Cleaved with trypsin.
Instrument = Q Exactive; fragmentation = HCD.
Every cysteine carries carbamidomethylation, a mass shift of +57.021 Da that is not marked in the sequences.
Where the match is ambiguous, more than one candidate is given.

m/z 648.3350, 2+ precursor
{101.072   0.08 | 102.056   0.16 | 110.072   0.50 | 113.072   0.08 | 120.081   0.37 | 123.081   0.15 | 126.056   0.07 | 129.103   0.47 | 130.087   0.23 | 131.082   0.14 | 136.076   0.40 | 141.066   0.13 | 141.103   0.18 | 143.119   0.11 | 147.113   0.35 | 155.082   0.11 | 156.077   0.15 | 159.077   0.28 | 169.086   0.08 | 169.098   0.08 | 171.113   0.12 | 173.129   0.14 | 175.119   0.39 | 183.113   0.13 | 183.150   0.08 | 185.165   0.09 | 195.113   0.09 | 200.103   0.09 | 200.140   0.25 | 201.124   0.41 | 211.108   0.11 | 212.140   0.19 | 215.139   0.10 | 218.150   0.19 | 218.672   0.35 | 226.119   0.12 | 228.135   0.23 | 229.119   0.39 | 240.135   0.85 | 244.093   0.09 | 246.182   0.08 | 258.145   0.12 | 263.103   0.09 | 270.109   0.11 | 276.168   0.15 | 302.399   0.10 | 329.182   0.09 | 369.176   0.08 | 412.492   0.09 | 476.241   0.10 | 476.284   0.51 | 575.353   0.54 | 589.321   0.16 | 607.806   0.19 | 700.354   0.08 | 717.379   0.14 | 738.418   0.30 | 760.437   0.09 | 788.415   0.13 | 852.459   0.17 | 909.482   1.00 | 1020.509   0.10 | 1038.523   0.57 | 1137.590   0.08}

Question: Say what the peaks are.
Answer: y(8) at 909.482; b(3)-H2O at 240.135; y(9) at 1038.523; y(5) at 575.353; y(4) at 476.284; int. TV at 201.124; Y immonium at 136.076; y(1) at 175.119; int. VE at 229.119; y(6) at 738.418; b(2) at 159.077; y(7) at 852.459; E immonium at 102.056; y(2) at 276.168; a(2) at 131.082; int. TV-CO at 173.129; int. TV-H2O at 183.113; b(2)-H2O at 141.066; b(3) at 258.145; int. VE-H2O at 211.108; b(10) at 1020.509; int. LT at 215.139; y(10) at 1137.590; b(4)-H2O at 369.176

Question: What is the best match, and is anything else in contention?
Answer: GTVEGNYVSLTR
Confidence in the match: very high, 99%
Lower-ranked matches: none

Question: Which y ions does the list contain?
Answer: y1, y2, y4, y5, y6, y7, y8, y9 and y10.